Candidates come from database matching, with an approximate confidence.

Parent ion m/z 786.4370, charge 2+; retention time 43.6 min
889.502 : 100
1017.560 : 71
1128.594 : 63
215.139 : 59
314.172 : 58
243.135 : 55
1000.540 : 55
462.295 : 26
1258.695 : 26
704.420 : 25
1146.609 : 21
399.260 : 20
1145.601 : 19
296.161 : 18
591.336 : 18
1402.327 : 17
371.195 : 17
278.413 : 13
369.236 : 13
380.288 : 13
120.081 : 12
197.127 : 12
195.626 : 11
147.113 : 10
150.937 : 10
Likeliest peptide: ELAIQQGQLETTLK
Match probability: 0.99
Modifications: none
Calculated mass: 1570.8566 Da
Matched intensity: 79%
Bonds covered: 8 of 13
Precursor neutral mass: 1570.859 Da
Interpreted peaks:
- y_8, 889.502
- y_9, 1017.560
- y_10-NH3, 1128.594
- a_2, 215.139
- b_3, 314.172
- b_2, 243.135
- y_9-NH3, 1000.540
- y_4, 462.295
- y_11, 1258.695
- y_6, 704.420
- b_3-H2O, 296.161
- y_5, 591.336
- int. QLE, 371.195
- y_1, 147.113

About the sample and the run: The sample is from Homo sapiens. Dissociation method: HCD.